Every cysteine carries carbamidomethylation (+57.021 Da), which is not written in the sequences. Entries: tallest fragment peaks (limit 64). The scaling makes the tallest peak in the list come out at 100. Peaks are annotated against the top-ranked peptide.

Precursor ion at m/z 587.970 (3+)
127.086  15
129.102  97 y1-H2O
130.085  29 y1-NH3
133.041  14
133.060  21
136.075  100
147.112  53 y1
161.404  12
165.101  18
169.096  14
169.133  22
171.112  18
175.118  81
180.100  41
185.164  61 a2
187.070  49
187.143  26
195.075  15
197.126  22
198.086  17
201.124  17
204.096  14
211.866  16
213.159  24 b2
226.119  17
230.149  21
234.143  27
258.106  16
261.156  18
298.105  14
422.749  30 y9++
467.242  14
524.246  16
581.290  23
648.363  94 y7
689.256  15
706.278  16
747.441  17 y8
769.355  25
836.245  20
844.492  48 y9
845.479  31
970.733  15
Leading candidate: VLQEGEFDPVGGSATKK (probable)
Modified residues: none
Theoretical neutral mass: 1760.8945 Da
Bonds covered: 5 of 16
Observed mass: 1760.888 Da
Stretches of unproven order: V1-L2, Q3-D8, G11-K16

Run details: The sample analysed here came from Nitrospira moscoviensis. Experimental condition: run type: fraction series; strain: M-1; genome: NZ_CP011801.1; material: cells; medium: NOB mineral salts medium with nitrite; setting: membrane bioreactor, steady state; extract: soluble protein fraction, high pH reversed-phase fractionated; fraction: high pH fraction 3. The protein sample was treated with trypsin for digestion. The instrument used was Q Exactive.